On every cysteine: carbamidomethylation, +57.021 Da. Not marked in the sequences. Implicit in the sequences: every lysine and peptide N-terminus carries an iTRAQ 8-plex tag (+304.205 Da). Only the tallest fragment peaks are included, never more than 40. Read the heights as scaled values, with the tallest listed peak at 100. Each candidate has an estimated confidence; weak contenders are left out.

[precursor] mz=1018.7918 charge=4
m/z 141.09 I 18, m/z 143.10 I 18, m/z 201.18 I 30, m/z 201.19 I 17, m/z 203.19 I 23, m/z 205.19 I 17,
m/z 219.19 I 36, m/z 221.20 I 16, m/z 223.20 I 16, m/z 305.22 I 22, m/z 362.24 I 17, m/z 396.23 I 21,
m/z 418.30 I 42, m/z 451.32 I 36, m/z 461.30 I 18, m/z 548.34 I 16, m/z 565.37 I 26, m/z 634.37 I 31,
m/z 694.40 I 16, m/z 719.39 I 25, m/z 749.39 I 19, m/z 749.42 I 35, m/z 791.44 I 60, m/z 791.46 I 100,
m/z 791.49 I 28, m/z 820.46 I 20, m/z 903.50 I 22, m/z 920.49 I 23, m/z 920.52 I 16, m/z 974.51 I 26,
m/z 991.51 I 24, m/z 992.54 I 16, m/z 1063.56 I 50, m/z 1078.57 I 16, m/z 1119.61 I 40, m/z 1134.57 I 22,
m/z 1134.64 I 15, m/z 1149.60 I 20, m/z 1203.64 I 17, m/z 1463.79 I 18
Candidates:
1. LSEN[Deamidated]ATAAASIEVENKPSETSAIASAEPENK (90%)
Calculated monoisotopic mass: 4071.1264 Da
Share of listed intensity explained: 48%
Bonds covered: 13 of 30
Protein's organism: Arachis hypogaea
Observed mass: 4071.138 Da
Stretches of unproven order: S2-E3, A5-A7, A9-K16, P17-I23, S25-A26
Ion assignments: y1 (451.32) | y2 (565.37) | y3 (694.40) | y4 (791.46) | y4^2+ (396.23) | y5 (920.49) | y7 (1078.57) | y8 (1149.60) | b1 (418.30) | b3 (634.37) | b4 (749.39) | b7 (992.54) | b8 (1063.56) | b16^2+ (1119.61) | y2-17 (548.34) | b7-18 (974.51)

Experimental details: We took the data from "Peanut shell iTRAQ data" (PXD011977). The sample was taken from Arachis hypogaea. The sample: run type: fraction series; material: shell; extract: high-pH reversed-phase peptide fraction; itraq channels: mixed treatment conditions. Peptides were generated by digestion with trypsin. Tandem mass spectra were obtained on TripleTOF 5600.